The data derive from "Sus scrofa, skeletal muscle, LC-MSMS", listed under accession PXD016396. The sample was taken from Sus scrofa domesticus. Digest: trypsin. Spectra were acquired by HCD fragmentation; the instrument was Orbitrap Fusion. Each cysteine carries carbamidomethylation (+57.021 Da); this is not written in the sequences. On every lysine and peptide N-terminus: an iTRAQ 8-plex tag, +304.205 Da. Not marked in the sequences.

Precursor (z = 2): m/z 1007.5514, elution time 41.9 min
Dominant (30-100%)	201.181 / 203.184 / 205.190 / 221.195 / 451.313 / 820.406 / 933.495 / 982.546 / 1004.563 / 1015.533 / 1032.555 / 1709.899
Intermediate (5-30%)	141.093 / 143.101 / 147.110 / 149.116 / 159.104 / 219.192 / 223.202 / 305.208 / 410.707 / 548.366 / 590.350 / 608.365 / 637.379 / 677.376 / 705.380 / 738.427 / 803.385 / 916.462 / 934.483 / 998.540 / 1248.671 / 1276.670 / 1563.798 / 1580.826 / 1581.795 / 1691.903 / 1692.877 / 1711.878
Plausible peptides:
- ERDDLVPFTGEK (0.99)
Formula: C75[13C]14H144N22[15N]2O28
Share of listed intensity explained: 54%
Measured neutral mass: 2013.088 Da
Residues whose order the peaks leave open: P7-F8, G10-E11
Peak labels: 1032.555 is b(6) | 820.406 is b(4) | 982.546 is y(6) | 451.313 is y(1) | 1004.563 is a(6) | 933.495 is b(5) | 1015.533 is b(6)-NH3 | 705.380 is b(3) | 803.385 is b(4)-NH3 | 637.379 is y(3) | 1563.798 is b(11) | 916.462 is b(5)-NH3 | 738.427 is y(4) | 998.540 is p-H2O(2+) | 677.376 is a(3) | 1276.670 is b(8) | 590.350 is b(2) | 1580.826 is y(11)